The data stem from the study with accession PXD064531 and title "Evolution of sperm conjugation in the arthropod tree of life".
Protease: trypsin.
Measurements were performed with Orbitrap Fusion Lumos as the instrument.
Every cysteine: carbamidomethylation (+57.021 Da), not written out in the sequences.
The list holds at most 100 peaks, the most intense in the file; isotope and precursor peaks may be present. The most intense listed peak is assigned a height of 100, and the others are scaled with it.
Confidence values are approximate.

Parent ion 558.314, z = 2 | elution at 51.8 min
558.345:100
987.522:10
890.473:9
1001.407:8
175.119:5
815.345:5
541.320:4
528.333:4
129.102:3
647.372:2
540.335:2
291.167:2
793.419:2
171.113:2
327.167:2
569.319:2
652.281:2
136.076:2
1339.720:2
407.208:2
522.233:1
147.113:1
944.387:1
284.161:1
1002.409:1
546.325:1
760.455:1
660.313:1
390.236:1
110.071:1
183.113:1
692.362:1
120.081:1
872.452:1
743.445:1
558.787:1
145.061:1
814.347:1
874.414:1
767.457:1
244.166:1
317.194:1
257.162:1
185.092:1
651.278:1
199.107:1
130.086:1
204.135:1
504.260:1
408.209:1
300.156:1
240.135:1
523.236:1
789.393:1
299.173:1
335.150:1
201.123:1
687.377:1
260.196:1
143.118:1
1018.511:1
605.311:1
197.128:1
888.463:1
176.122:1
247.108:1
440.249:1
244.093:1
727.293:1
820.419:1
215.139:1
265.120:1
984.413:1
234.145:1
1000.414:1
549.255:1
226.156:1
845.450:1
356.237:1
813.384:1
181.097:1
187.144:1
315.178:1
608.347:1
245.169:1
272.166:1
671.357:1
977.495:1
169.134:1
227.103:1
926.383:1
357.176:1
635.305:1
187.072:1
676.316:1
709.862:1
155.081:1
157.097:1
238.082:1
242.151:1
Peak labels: y_9 at 987.522, y_8 at 890.473, y_1 at 175.119, y_7 at 793.419, imm(F) at 120.081, y_3 at 317.194, y_1 isotope at 176.122, b_2 at 226.156
Plausible peptides:
1. KPPTFLDAAR: 99%
Modified residues: none; Cleavages seen: 5 of 9
Likely co-fragmented peptide: LGEYEDMTR (2+, m/z 557.25): b_2 at 171.113, b_3 at 300.156, y_3 at 407.208, y_4 at 522.233, y_5 at 651.278